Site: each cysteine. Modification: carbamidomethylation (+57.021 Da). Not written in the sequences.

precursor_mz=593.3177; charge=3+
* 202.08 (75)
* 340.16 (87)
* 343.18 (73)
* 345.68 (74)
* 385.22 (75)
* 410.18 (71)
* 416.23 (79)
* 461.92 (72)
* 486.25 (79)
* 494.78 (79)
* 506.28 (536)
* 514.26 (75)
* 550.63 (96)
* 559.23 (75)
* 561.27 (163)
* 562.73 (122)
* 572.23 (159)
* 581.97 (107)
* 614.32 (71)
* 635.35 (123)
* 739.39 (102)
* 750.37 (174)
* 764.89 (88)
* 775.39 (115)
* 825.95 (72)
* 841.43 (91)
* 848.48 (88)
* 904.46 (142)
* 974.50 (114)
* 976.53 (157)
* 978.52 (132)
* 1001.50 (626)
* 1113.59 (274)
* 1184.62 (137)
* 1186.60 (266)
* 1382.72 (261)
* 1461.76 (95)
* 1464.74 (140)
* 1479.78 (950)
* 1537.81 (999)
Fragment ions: 506.28 y4, 848.48 y7, 976.53 y9, 1113.59 y10, 1184.62 y11, 1382.72 y13, 1479.78 y14, 550.63 y16(3+), 416.23 y7-17(2+), 1461.76 y14-18, 841.43 b10-18, 561.27 PPTAHG internal
Peptide candidates: {"GALGPPTAHGATLQPHPR": "very likely"}
Modified residues: none; Molecular formula: C78H124N26O22; Error: -4.0 ppm; Share of listed intensity explained: 40%; Bonds covered: 8 of 17; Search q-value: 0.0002; Protein match: Thyroid receptor-interacting protein 6 (Trip6, Q9Z1Y4); Observed mass: 1776.931 Da; Order not shown by the fragments: G1-A2, L3-G4, P6-T7, G10-A11, T12-Q14, P15-R18

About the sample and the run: The material is from Mus musculus. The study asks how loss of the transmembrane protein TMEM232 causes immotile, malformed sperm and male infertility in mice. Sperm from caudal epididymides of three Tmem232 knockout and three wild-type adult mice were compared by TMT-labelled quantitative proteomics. Conditions of this sample: material: sperm from caudal epididymis; time: 8 weeks old; multiplexed genotypes: Tmem232 knockout and wild type. Proteolysis was carried out with trypsin. MS used: timsTOF Pro. Fragment m/z values are singly charged equivalents where a charge could be assigned, and as recorded otherwise.